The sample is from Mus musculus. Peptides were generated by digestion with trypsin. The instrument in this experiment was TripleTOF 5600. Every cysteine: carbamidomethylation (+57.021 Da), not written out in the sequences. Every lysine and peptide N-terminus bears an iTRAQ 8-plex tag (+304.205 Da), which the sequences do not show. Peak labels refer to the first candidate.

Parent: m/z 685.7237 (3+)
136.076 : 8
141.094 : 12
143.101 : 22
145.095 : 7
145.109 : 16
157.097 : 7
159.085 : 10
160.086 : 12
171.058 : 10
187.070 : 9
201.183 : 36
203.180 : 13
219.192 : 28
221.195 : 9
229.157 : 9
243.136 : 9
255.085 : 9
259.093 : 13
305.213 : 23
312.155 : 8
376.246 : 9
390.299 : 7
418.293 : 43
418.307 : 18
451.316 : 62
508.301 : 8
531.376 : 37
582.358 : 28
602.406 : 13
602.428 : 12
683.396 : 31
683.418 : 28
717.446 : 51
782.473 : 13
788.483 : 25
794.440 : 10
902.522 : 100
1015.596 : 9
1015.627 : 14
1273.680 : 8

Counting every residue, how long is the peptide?
Peptide length = 13 residues.

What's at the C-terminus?
Lysine, written K.

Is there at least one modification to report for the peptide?
No, there is none to report.

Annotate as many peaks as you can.
y1: 451.32
y2: 582.36
y3: 683.40
y4: 782.47
b1: 418.29
b2: 531.38
b3: 602.43
b4: 717.45
b5: 788.48
b6: 902.52
b7: 1015.60
b9: 1273.68
a1: 390.30
internal-AD: 187.07
internal-EE: 259.09
intact tag: 305.21

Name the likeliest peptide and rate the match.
{"LLADANLEEVTMK": "firm, 99%"}